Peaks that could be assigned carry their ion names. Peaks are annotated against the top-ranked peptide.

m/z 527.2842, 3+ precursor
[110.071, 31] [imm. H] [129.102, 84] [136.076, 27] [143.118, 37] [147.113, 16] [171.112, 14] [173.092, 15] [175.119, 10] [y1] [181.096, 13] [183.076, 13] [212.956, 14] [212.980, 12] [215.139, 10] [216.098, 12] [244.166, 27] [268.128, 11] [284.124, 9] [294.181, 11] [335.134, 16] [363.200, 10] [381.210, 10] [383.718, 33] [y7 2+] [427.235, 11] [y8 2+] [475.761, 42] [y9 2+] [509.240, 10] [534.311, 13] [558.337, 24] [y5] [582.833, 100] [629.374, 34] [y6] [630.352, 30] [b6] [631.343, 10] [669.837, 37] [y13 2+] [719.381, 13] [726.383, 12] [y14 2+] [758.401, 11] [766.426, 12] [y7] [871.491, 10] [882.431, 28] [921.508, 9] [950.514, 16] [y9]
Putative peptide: KLSSVDPSHAAVVNR
Confidence in the match: 0.90
Mods: none | Theoretical neutral mass: 1578.8478 Da | Share of listed intensity explained: 34% | Bond coverage: 8 of 14 | Protein match: Glycine N-acyltransferase (GLYAT, Q2KIR7) | Position in protein: 168-182 | Taxon: Bos taurus | Measured neutral mass: 1578.831 Da | Residues the ladder does not order: S3-D6, A11-N14

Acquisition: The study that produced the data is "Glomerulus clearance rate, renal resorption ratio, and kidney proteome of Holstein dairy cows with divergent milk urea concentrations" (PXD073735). The sample originates from Bos taurus. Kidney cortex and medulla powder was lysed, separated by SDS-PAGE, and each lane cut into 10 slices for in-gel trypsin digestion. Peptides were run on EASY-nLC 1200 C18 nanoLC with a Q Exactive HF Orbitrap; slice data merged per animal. Conditions of this sample: strain: German Holstein; material: kidney cortex and medulla; medium: total mixed ration, 15% crude protein. Digestion enzyme: trypsin. The data come from Q Exactive HF.